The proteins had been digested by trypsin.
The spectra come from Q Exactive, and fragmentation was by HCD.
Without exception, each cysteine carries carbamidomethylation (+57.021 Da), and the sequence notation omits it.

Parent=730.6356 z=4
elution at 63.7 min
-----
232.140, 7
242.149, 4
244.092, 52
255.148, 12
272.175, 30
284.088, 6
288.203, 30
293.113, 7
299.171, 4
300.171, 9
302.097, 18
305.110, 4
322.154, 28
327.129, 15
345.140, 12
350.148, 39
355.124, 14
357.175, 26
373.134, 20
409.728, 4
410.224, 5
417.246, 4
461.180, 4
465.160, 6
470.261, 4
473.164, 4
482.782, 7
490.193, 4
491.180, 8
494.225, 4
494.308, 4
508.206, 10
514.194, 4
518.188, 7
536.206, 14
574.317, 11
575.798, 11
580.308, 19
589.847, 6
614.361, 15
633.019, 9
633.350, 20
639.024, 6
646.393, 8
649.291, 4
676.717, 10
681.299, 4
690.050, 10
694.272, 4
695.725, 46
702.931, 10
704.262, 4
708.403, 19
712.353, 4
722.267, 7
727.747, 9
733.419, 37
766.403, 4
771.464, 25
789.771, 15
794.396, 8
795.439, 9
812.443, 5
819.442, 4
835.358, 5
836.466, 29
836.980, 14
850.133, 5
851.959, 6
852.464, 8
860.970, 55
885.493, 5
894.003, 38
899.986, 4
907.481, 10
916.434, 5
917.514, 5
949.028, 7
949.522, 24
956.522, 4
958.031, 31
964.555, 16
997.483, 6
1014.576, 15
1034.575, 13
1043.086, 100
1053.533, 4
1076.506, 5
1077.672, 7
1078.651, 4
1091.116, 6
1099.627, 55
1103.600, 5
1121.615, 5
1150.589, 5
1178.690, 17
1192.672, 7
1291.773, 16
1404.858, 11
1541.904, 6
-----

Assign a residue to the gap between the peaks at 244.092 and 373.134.
The peaks are 129.042 apart, matching glutamate (E) with residue mass 129.043.

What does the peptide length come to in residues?
Residues: 24.

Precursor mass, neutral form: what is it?
That works out to 2918.513 Da: (m/z − 1.00728) × 4.

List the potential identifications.
#1 ADGEYWLGLQNMHLLTLKQKYELR [99%]

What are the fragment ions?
{"y2": 288.203, "y3": 417.246, "y4": 580.308, "y5": 708.403, "y6": 836.466, "y7": 964.555, "y7 2+": 482.782, "y9": 1178.690, "y9 2+": 589.847, "y10": 1291.773, "y10 2+": 646.393, "y11": 1404.858, "y11 2+": 702.931, "y12": 1541.904, "y12 2+": 771.464, "y13 2+": 836.980, "y14 2+": 894.003, "y15 2+": 958.031, "y15 3+": 639.024, "y16 2+": 1014.576, "y16 3+": 676.717, "y17 2+": 1043.086, "y17 3+": 695.725, "y18 2+": 1099.627, "y18 3+": 733.419, "y19 2+": 1192.672, "y19 3+": 795.439, "b3": 244.092, "b4": 373.134, "b7": 835.358, "y6-NH3": 819.442, "y6-H2O 2+": 409.728, "y6-NH3 2+": 410.224, "y14-NH3 2+": 885.493, "y15-H2O 2+": 949.028, "y15-NH3 2+": 949.522, "y17-NH3 2+": 1034.575, "y18-NH3 2+": 1091.116, "b4-H2O": 355.124, "b5-H2O": 518.188, "b6-H2O": 704.262, "a4": 345.140, "int(LQ)": 242.149, "int(WL-CO)": 272.175, "int(DGE-H2O)": 284.088, "int(EY)": 293.113, "int(GLQ)": 299.171, "int(WL)": 300.171, "int(DGE)": 302.097, "int(YW-CO)": 322.154, "int(YW)": 350.148, "int(DGEY)": 465.160}

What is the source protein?
Microfibril-associated glycoprotein 4 (MFAP4, P55083), residues 106 to 129.

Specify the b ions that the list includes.
b3, b4 and b7.

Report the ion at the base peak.
That's y17 2+ at m/z 1043.086, in other words the last 17 residues (GLQNMHLLTLKQKYELR), charge 2+.